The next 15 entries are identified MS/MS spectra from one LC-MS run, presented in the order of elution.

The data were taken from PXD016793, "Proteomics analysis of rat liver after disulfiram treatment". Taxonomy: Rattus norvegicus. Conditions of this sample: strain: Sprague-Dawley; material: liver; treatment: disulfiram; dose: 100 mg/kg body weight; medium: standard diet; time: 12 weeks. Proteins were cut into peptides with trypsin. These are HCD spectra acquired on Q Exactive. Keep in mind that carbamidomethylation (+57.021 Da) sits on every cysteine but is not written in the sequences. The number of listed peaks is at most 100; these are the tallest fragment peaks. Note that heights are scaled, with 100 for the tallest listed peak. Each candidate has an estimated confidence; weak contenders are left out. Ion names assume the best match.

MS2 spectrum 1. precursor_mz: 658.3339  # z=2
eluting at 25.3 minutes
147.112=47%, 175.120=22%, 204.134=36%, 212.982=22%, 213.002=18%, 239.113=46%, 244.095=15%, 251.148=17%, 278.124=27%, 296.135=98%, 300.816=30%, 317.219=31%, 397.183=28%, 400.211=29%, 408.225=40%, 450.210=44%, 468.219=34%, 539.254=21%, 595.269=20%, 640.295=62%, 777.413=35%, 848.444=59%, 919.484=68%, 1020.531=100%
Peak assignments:
147.112 → y1
317.219 → y3
777.413 → y8
848.444 → y9
919.484 → y10
1020.531 → y11
296.135 → b3
397.183 → b4
468.219 → b5
539.254 → b6
278.124 → b3-H2O
450.210 → b5-H2O
239.113 → internal-HT
Assignment: TGHTAAGTSTNGLK
How sure: probable, 90%
Lower-ranked matches: nothing close

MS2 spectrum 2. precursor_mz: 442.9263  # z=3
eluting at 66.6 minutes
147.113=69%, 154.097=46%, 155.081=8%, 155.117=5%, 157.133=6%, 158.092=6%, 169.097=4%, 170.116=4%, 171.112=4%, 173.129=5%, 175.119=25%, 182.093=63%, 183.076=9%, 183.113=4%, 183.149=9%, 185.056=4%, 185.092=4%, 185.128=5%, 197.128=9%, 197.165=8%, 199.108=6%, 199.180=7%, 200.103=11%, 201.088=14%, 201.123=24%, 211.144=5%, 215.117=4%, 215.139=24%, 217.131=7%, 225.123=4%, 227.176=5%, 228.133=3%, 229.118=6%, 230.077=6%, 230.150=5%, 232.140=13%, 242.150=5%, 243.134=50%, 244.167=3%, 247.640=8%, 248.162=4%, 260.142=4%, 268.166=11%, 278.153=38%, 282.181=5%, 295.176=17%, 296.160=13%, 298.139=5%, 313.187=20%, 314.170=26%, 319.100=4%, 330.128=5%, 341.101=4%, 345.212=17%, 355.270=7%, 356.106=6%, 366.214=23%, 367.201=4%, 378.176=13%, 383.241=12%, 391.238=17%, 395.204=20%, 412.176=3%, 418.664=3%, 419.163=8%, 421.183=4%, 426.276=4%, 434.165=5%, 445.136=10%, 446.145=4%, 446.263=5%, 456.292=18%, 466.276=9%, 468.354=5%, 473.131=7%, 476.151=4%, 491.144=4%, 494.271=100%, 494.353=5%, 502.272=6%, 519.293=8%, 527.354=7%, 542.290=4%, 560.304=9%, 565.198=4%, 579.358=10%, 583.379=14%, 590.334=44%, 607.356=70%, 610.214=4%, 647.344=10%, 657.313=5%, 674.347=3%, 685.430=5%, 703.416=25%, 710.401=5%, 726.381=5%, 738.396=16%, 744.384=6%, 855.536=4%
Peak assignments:
147.113 → y1
248.162 → y2
345.212 → y3
446.263 → y4
560.304 → y5
647.344 → y6
744.384 → y7
355.270 → b3
468.354 → b4
583.379 → b5
230.150 → y2-H2O
215.117 → y4-NH3²⁺
542.290 → y5-H2O
726.381 → y7-H2O
Assignment: KLLLDPSNTPTK
How sure: probable, 90%
Lower-ranked matches: nothing close

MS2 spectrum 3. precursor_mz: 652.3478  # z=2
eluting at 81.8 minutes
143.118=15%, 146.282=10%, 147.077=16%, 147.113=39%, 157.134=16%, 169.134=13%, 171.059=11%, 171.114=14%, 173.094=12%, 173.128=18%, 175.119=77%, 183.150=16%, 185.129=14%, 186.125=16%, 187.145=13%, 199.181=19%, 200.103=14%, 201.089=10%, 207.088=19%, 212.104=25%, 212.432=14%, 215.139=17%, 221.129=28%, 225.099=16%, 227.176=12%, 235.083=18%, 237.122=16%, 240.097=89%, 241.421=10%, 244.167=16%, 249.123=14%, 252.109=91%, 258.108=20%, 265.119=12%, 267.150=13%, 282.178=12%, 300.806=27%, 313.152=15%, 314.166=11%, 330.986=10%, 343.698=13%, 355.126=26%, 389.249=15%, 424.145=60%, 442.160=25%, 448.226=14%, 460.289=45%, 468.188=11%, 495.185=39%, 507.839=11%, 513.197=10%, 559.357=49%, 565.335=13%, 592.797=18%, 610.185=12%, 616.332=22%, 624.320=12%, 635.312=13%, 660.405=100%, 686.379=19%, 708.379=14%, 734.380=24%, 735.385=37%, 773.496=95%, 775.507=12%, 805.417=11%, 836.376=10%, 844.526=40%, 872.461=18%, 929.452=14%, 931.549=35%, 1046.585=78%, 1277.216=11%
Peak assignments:
175.119 → y1
389.249 → y3
460.289 → y4
559.357 → y5
660.405 → y6
773.496 → y7
844.526 → y8
931.549 → y9
1046.585 → y10
258.108 → b2
240.097 → b2-H2O
355.126 → b3-H2O
442.160 → b4-H2O
513.197 → b5-H2O
Assignment: EQDSALTVATLR
How sure: confident, 99%
Lower-ranked matches: nothing close

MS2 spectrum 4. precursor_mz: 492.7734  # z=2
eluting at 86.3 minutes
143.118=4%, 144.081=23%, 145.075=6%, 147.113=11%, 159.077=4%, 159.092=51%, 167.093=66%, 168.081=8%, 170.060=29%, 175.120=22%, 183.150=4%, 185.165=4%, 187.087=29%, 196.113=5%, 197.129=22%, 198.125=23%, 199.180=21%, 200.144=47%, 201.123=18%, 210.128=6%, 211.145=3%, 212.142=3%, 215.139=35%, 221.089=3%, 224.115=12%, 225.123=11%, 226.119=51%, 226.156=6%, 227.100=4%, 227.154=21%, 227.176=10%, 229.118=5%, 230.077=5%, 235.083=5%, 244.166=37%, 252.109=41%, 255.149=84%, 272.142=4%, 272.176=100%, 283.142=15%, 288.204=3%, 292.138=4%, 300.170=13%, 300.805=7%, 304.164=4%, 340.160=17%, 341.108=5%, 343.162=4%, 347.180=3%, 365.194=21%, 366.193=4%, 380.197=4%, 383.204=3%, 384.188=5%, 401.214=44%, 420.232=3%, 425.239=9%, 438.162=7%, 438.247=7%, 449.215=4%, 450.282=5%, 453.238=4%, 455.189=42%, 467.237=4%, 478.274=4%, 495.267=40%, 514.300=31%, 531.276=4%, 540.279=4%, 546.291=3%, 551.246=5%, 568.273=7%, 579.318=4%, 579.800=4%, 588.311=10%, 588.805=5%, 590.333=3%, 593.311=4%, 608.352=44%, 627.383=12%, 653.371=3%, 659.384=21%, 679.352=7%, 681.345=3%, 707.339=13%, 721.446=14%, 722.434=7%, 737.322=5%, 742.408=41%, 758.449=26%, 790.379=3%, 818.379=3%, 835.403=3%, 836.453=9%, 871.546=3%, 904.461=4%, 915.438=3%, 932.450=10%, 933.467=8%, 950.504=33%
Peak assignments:
175.120 → y1
304.164 → y2
401.214 → y3
514.300 → y4
627.383 → y5
742.408 → y6
383.204 → y3-H2O
384.188 → y3-NH3
225.123 → b2-H2O
453.238 → b4-H2O
215.139 → a2
Assignment: EIDILPER
How sure: probable, 90%
Lower-ranked matches: nothing close

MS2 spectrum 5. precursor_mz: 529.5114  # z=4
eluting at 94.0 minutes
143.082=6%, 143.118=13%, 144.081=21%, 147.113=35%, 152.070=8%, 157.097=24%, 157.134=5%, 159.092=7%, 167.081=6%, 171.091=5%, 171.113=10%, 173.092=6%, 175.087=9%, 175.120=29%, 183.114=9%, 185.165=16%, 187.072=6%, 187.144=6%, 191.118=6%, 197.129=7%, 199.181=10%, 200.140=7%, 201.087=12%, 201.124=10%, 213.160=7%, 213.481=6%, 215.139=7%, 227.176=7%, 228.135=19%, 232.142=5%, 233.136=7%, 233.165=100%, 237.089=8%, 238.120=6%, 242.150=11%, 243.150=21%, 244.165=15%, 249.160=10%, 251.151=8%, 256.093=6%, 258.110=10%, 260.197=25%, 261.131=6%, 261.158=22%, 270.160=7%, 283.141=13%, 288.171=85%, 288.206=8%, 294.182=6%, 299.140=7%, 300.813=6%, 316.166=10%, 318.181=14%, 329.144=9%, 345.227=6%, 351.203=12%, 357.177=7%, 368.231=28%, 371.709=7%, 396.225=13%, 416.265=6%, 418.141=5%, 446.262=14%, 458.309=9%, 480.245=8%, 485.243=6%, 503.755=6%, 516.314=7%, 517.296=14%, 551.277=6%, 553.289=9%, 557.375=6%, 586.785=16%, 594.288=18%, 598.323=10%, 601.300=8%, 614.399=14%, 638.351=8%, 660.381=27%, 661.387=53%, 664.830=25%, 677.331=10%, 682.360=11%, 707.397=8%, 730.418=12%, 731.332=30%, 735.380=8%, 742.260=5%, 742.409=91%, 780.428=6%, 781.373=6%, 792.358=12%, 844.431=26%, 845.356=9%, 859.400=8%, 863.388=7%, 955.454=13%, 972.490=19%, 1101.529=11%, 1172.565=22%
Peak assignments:
147.113 → y1
260.197 → y2
446.262 → y4
517.296 → y5
677.331 → y6
792.358 → y7
863.388 → y8
283.141 → b5²⁺
553.289 → b10²⁺
480.245 → b13³⁺
859.400 → y16-NH3²⁺
Assignment: DKHSPELQVAFADCAADIK
How sure: probable, 90%
Lower-ranked matches: nothing close

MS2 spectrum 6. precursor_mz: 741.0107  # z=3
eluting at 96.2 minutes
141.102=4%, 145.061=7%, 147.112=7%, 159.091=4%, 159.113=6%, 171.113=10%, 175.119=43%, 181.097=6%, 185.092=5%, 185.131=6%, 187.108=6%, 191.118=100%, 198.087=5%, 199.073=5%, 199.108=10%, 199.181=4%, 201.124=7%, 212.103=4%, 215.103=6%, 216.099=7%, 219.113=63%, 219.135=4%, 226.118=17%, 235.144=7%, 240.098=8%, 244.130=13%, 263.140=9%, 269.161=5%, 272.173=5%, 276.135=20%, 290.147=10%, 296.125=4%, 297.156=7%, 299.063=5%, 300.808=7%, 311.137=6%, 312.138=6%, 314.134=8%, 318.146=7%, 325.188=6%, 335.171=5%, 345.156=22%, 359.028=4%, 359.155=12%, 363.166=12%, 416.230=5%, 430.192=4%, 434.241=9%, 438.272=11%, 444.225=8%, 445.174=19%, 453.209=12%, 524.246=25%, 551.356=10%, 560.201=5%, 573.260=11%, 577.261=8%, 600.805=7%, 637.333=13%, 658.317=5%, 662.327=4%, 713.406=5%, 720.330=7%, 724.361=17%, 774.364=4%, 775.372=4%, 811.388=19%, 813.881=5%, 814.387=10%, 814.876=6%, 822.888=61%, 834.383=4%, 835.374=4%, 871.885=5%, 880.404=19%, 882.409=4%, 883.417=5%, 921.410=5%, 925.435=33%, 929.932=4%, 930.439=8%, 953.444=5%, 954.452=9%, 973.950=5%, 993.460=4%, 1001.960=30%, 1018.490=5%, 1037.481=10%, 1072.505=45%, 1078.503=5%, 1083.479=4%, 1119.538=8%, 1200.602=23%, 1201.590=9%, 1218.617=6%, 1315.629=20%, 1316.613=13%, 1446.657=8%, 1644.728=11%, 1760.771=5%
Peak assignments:
175.119 → y1
290.147 → y2
453.209 → y3
524.246 → y4
637.333 → y5
724.361 → y6
811.388 → y7
925.435 → y8
1072.505 → y9
1200.602 → y10
600.805 → y10²⁺
1315.629 → y11
658.317 → y11²⁺
1446.657 → y12
774.364 → y13²⁺
822.888 → y14²⁺
880.404 → y15²⁺
929.932 → y16²⁺
1001.960 → y18²⁺
1037.481 → y19²⁺
219.113 → b2
276.135 → b3
363.166 → b4
577.261 → b6
813.881 → y14-H2O²⁺
871.885 → y15-NH3²⁺
993.460 → y18-NH3²⁺
345.156 → b4-H2O
444.225 → b5-H2O
191.118 → a2
335.171 → a4
145.061 → internal-GS
159.113 → internal-SV-CO
171.113 → internal-PT-CO
181.097 → internal-PT-H2O
187.108 → internal-SV
198.087 → internal-AGS-H2O
199.108 → internal-PT
201.124 → internal-SI
215.103 → internal-VD
216.099 → internal-AGS
244.130 → internal-DK
296.125 → internal-DPT-H2O
314.134 → internal-DPT
359.155 → internal-GSVD
445.174 → internal-DPTM
930.439 → y16²⁺ isotope
Assignment: FAGSVDPTMDKFNSSIAYDR
How sure: confident, 99%
Lower-ranked matches: nothing close

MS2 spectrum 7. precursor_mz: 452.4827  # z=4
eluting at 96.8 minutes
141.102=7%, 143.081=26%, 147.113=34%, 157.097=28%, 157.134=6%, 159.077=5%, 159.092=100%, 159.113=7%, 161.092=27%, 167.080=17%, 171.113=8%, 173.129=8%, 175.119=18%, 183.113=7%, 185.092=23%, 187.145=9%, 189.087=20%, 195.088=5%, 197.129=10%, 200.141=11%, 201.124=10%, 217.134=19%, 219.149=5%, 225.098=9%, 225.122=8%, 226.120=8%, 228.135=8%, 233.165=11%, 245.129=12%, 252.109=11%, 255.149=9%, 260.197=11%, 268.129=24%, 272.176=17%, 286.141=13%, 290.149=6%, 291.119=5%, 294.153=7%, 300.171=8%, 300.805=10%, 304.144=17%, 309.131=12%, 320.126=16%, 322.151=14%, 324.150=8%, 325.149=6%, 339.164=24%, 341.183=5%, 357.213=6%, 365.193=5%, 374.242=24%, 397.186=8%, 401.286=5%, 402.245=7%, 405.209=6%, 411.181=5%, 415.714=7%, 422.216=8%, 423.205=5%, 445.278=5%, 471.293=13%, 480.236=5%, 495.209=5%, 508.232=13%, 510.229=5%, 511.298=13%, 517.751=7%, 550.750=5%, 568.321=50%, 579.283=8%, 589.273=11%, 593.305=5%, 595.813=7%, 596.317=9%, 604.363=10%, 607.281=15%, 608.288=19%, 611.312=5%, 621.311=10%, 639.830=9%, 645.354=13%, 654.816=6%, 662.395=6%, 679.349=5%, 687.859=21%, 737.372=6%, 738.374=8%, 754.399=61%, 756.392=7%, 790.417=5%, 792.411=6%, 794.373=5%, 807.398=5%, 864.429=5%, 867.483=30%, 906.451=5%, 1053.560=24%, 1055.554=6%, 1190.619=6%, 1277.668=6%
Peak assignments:
147.113 → y1
260.197 → y2
374.242 → y3
511.298 → y4
568.321 → y5
754.399 → y6
867.483 → y7
1053.560 → y8
1190.619 → y9
595.813 → y9²⁺
1277.668 → y10
687.859 → y11²⁺
738.374 → y12²⁺
415.714 → y14⁴⁺
245.129 → b2
357.213 → y3-NH3
737.372 → y6-NH3
679.349 → y11-NH3²⁺
217.134 → a2
268.129 → internal-PST-H2O
286.141 → internal-PST
309.131 → internal-GHN
322.151 → internal-PSH
365.193 → internal-HNL
422.216 → internal-GHNL
495.209 → internal-WGHN
508.232 → internal-PSHW
607.281 → internal-PSTPSH
621.311 → internal-PSHWL
807.398 → internal-PSHWLW
159.092 → immonium W
596.317 → y9²⁺ isotope
Assignment: FPSTPSHWLWGHNLK
How sure: confident, 99%
Lower-ranked matches: nothing close

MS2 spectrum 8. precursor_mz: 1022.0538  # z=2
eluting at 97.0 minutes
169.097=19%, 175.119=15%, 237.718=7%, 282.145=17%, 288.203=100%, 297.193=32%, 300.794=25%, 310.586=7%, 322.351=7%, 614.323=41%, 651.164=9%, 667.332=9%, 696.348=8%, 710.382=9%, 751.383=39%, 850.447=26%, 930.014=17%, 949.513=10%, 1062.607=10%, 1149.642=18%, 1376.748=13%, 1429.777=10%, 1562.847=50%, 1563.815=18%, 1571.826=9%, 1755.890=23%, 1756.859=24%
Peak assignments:
175.119 → y1
288.203 → y2
614.323 → y6
751.383 → y7
850.447 → y8
949.513 → y9
1062.607 → y10
1149.642 → y11
1376.748 → y13
1562.847 → y15
930.014 → y18²⁺
282.145 → b3
667.332 → b7
1429.777 → b14
1755.890 → b18
169.097 → internal-AP
297.193 → internal-PAK
Assignment: [Acetyl]-AAPAKGENLSLVVHGPGDIR
How sure: confident, 99%
Lower-ranked matches: nothing close

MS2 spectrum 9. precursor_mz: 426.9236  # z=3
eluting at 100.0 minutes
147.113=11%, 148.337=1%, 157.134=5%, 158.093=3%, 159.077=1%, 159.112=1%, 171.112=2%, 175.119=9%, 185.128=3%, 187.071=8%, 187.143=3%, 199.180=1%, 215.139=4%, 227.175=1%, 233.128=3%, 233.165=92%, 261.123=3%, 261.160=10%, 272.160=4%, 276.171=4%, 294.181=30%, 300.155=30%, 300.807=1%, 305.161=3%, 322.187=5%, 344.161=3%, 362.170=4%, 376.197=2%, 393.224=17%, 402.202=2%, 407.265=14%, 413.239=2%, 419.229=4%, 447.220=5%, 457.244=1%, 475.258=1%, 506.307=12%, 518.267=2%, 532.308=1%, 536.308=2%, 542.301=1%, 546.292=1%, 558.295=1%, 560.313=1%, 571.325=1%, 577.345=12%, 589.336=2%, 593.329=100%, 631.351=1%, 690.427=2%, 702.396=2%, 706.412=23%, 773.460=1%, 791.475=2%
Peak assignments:
175.119 → y1
322.187 → y2
393.224 → y3
506.307 → y4
577.345 → y5
690.427 → y6
791.475 → y7
589.336 → b5
773.460 → b7
158.093 → y1-NH3
305.161 → y2-NH3
376.197 → y3-NH3
560.313 → y5-NH3
571.325 → b5-H2O
Assignment: VKPYTLALAFR
How sure: confident, 99%
Lower-ranked matches: nothing close

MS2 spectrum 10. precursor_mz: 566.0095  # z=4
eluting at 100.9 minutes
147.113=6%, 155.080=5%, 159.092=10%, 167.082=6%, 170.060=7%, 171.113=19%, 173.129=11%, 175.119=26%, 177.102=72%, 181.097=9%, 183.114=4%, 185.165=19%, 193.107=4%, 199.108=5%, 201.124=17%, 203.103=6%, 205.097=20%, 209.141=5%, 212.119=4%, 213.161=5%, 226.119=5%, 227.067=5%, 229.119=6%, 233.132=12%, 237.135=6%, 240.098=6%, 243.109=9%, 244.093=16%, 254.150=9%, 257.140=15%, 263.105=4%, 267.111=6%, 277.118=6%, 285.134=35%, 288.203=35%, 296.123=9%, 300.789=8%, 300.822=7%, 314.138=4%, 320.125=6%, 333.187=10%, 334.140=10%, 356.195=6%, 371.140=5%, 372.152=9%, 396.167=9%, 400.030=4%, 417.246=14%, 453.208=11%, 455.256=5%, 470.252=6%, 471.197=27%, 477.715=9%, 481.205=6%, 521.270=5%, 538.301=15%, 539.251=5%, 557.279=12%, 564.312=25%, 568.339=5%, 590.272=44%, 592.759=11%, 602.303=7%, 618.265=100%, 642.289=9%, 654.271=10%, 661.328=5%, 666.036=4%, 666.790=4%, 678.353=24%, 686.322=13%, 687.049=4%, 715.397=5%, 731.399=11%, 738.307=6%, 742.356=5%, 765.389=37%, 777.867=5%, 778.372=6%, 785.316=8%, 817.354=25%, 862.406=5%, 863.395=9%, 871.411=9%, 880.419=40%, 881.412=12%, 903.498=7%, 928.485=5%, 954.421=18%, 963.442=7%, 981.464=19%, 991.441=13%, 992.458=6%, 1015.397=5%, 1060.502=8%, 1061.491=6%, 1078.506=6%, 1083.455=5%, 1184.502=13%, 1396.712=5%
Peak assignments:
175.119 → y1
333.187 → y3
470.252 → y4
557.279 → y5
686.322 → y6
817.354 → y7
954.421 → y8
477.715 → y8²⁺
1083.455 → y9
1184.502 → y10
592.759 → y10²⁺
642.289 → y11²⁺
742.356 → y13²⁺
777.867 → y14²⁺
205.097 → b2
320.125 → b3
177.102 → a2
372.152 → internal-DQQ
778.372 → y14²⁺ isotope
Assignment: GFDQQMASLVTEHMESHGTR
How sure: confident, 99%
Lower-ranked matches: nothing close

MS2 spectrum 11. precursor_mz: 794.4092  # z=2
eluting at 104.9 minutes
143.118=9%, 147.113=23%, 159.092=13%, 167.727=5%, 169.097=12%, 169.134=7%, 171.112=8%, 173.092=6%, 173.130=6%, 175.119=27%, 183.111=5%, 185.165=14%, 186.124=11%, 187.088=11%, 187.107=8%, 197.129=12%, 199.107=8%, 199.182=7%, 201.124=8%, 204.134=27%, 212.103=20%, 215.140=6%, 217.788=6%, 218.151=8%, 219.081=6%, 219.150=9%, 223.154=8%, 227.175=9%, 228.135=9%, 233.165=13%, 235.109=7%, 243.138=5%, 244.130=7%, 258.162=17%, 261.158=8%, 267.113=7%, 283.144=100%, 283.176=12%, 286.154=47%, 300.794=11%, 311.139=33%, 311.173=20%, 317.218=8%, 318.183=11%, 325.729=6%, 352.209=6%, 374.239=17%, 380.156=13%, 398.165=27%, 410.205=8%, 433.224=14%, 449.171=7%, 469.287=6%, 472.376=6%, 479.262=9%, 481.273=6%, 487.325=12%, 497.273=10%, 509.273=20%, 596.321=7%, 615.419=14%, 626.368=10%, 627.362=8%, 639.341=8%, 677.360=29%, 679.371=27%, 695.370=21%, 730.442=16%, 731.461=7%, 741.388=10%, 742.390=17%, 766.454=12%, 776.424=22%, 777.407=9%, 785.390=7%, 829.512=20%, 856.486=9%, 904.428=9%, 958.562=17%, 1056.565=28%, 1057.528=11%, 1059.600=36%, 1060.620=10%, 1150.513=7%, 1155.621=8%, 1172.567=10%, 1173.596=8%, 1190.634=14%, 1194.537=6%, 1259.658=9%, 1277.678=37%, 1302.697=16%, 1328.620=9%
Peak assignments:
147.113 → y1
204.134 → y2
317.218 → y3
374.239 → y4
487.325 → y5
615.419 → y6
730.442 → y7
829.512 → y8
958.562 → y9
1059.600 → y10
1190.634 → y11
1277.678 → y12
639.341 → y12²⁺
311.139 → b2
186.124 → y2-H2O
187.107 → y2-NH3
1259.658 → y12-H2O
380.156 → b3-H2O
283.144 → a2
228.135 → internal-GIG
449.171 → internal-SMTE
Assignment: YFSMTEVDKLGIGK
How sure: confident, 99%
Lower-ranked matches: nothing close

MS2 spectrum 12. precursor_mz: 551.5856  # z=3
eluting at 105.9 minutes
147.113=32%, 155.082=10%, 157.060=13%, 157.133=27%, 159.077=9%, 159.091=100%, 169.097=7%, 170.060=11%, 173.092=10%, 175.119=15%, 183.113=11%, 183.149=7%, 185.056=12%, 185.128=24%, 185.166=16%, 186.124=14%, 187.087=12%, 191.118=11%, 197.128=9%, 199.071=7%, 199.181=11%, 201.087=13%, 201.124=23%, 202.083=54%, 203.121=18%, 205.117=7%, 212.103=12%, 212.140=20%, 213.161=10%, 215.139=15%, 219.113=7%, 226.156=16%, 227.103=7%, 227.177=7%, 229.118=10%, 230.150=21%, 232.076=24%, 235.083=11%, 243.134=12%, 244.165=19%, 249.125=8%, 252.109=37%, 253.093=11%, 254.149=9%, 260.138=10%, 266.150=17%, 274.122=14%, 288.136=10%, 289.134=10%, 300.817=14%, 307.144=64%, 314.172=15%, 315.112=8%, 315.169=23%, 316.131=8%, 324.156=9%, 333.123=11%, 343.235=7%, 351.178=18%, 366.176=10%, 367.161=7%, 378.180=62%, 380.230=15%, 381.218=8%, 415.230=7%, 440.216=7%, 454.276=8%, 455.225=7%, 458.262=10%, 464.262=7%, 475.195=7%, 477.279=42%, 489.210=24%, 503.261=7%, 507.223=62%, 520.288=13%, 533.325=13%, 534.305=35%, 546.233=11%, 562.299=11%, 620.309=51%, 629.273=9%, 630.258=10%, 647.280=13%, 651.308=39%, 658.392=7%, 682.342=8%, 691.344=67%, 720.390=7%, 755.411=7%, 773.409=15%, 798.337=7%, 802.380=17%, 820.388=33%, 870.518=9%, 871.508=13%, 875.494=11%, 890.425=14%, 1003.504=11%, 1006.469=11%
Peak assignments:
147.113 → y1
307.144 → y2
378.180 → y3
507.223 → y4
620.309 → y5
691.344 → y6
820.388 → y7
1006.469 → y8
202.083 → b2
315.169 → b3
475.195 → b4
546.233 → b5
647.280 → b6
289.134 → y2-H2O
489.210 → y4-H2O
802.380 → y7-H2O
185.056 → b2-NH3
629.273 → b6-H2O
630.258 → b6-NH3
314.172 → internal-EAL
315.112 → internal-CAT-H2O
333.123 → internal-CAT
159.091 → immonium W
Assignment: SNLCATWEALEACK
How sure: confident, 99%
Lower-ranked matches: nothing close

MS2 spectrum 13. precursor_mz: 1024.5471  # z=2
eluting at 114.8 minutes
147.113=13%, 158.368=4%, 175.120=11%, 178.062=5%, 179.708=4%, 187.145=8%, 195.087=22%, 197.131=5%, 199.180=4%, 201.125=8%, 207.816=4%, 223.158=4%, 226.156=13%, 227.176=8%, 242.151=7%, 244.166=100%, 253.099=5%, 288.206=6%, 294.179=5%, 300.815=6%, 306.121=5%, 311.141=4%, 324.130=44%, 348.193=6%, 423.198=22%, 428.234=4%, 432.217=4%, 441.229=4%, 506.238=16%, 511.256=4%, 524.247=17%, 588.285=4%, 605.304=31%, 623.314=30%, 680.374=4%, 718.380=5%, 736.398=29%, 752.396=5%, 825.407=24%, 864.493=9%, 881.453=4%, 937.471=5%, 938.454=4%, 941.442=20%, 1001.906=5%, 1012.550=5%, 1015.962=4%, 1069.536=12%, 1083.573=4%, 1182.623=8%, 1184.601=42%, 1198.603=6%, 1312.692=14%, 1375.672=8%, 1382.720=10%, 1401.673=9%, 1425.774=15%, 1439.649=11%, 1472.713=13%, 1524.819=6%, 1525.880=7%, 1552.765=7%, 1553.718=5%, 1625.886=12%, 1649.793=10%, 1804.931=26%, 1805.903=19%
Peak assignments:
147.113 → y1
244.166 → y2
1184.601 → y10
1312.692 → y11
1425.774 → y12
1625.886 → y14
195.087 → b2
324.130 → b3
423.198 → b4
524.247 → b5
623.314 → b6
736.398 → b7
864.493 → b8
1804.931 → b16
226.156 → y2-H2O
1069.536 → y9-H2O
306.121 → b3-H2O
506.238 → b5-H2O
605.304 → b6-H2O
718.380 → b7-H2O
201.125 → internal-VT
311.141 → internal-YF
Assignment: GHEVTVLKPSAYFFLDPK
How sure: confident, 99%
Lower-ranked matches: nothing close

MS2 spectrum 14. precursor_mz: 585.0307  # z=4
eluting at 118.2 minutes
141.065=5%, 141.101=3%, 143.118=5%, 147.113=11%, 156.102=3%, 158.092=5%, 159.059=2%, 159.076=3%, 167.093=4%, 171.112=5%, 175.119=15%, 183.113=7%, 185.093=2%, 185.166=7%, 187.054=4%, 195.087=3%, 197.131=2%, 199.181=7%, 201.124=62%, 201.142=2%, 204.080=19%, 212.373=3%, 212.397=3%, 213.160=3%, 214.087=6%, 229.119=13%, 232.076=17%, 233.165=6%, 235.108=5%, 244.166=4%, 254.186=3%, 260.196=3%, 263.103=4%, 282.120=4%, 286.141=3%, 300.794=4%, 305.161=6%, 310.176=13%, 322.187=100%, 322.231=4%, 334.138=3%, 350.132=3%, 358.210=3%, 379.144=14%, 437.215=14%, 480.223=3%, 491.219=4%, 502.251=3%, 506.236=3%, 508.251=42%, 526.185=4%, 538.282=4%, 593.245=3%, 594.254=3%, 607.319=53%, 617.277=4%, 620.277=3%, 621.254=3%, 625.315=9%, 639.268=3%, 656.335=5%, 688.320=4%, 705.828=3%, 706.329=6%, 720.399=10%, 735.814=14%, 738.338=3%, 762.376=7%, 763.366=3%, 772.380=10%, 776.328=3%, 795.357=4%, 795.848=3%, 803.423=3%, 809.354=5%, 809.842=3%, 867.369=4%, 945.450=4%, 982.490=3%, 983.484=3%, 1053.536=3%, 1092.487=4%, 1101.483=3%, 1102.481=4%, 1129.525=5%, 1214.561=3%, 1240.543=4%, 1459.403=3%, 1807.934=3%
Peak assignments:
175.119 → y1
322.187 → y2
437.215 → y3
508.251 → y4
607.319 → y5
720.399 → y6
982.490 → y8
1053.536 → y9
232.076 → b2
379.144 → b3
526.185 → b4
593.245 → b11²⁺
735.814 → b14²⁺
809.354 → b15²⁺
158.092 → y1-NH3
305.161 → y2-NH3
491.219 → y4-NH3
204.080 → a2
143.118 → internal-VA-CO
167.093 → internal-HG-CO
171.112 → internal-VA
183.113 → internal-SL-H2O
185.166 → internal-LV-CO
195.087 → internal-HG
201.124 → internal-SL
213.160 → internal-LV
235.108 → internal-DF-CO
263.103 → internal-DF
286.141 → internal-VAD
334.138 → internal-ADF
Assignment: CAFM[Oxidation]GSLAHGHVADFLVADFR
How sure: confident, 99%
Lower-ranked matches: nothing close

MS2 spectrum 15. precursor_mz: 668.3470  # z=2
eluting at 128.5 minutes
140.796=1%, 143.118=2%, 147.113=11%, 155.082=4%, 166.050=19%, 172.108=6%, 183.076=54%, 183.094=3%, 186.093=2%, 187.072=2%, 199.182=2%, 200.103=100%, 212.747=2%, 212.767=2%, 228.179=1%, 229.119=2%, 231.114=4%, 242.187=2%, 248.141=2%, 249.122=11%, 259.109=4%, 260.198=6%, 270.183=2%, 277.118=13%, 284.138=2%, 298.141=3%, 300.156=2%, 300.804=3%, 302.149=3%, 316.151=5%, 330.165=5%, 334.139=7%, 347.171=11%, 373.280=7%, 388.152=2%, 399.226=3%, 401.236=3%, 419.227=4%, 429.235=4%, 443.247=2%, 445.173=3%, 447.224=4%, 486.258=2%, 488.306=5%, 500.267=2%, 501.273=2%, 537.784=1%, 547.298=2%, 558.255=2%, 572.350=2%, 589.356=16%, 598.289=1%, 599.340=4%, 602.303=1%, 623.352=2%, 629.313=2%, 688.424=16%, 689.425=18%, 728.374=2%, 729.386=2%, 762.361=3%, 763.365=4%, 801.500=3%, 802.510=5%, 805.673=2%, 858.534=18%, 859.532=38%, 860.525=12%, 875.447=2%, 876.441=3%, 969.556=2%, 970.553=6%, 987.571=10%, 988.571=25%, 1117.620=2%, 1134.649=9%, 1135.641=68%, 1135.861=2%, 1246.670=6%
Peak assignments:
147.113 → y1
260.198 → y2
373.280 → y3
589.356 → y5
200.103 → b2
242.187 → y2-H2O
183.076 → b2-NH3
172.108 → a2
298.141 → internal-VSE-H2O
316.151 → internal-VSE
330.165 → internal-SEI
443.247 → internal-SEIL
Assignment: QATMVSESEILK
How sure: probable, 90%
Lower-ranked matches: nothing close